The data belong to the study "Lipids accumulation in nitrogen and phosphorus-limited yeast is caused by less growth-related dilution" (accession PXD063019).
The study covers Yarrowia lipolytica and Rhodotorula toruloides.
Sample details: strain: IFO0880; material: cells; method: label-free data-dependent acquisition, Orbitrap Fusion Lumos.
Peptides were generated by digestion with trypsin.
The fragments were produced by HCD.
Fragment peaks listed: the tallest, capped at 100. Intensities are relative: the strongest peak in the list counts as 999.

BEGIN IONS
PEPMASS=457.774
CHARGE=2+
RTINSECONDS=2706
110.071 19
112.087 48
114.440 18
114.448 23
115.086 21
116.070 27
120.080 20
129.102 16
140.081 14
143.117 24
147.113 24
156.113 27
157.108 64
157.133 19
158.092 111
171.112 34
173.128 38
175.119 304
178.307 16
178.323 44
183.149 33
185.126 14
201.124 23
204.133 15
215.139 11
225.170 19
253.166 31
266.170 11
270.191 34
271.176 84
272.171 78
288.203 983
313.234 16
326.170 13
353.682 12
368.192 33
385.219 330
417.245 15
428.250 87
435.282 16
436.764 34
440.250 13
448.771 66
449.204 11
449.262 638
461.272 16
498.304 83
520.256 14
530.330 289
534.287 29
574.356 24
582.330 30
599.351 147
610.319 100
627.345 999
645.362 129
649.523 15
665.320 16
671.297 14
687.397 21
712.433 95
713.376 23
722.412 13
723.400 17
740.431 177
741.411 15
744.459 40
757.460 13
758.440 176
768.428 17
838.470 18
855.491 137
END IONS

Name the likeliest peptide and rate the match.
RLDLELR
Conf.: 99%

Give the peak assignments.
mz,ion
112.09,imm(R-NH3)
157.11,y1-H2O
158.09,y1-NH3
175.12,y1
253.17,b2-NH3
270.19,b2
271.18,y2-NH3
288.20,y2
368.19,b3-NH3
385.22,b3
417.25,y3
448.77,parent-H2O 2+
449.26,parent-NH3 2+
498.30,b4
530.33,y4
599.35,a5
610.32,b5-NH3
627.35,b5
645.36,y5
712.43,a6
723.40,b6-NH3
740.43,b6
741.41,y6-NH3
758.44,y6

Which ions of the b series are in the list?
b2, b3, b4, b5 and b6.

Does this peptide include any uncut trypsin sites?
1 left uncut: after R1.

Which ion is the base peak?
m/z 627.345 is assigned as b5, that is, the first 5 residues (RLDLE), charge 1+.

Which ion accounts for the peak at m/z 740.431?
Ion: b6. m/z: 740.431. Corresponds to the first 6 residues (RLDLEL), charge 1+.